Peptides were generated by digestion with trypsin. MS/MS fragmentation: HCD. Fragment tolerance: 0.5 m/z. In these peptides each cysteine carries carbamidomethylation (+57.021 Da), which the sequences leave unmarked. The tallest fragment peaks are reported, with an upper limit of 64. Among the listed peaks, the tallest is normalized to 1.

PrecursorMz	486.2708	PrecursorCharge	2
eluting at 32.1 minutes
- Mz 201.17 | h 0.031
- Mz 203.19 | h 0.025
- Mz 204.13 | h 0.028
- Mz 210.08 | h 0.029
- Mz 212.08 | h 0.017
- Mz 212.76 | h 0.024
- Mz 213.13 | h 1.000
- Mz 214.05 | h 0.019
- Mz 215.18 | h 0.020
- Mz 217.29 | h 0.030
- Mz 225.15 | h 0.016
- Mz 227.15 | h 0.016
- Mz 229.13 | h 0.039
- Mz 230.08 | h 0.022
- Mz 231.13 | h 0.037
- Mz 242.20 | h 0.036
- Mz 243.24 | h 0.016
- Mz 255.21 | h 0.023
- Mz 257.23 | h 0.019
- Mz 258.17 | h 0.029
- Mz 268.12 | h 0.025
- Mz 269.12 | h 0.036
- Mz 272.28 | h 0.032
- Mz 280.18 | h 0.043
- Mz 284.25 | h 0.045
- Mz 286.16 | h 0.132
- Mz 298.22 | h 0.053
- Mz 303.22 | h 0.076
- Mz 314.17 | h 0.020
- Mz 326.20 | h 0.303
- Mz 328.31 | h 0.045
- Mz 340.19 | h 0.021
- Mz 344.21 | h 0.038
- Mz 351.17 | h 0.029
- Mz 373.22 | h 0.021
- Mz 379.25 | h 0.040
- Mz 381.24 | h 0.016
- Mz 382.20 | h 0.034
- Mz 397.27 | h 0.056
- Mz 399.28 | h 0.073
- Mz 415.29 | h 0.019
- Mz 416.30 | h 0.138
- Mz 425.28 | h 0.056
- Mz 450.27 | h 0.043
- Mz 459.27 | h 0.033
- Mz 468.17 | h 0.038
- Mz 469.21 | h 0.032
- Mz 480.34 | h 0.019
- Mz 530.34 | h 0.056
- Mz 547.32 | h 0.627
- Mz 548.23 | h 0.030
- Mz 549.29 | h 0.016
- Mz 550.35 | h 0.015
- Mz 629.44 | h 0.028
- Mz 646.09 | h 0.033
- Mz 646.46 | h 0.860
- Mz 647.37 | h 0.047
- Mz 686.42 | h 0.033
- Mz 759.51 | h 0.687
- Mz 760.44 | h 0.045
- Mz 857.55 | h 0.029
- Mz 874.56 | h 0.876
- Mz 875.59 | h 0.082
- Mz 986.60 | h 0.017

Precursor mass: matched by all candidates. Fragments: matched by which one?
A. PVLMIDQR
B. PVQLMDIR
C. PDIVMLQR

Option: C; peptide: PDIVMLQR. For the b and y ions, the match counts are 2 for A, 3 for B and 9 for C.

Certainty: 99%
Assigned peaks:
213.13: b2+
874.56: y7+
646.46: y5+
759.51: y6+
547.32: y4+
326.20: b3+
416.30: y3+
286.16: y2-NH3+
875.59: y7+ isotope
303.22: y2+
399.28: y3-NH3+
397.27: a4+
530.34: y4-NH3+
425.28: b4+
298.22: a3+
647.37: y5+ isotope
760.44: y6+ isotope
548.23: y4+ isotope
857.55: y7-NH3+
629.44: y5-NH3+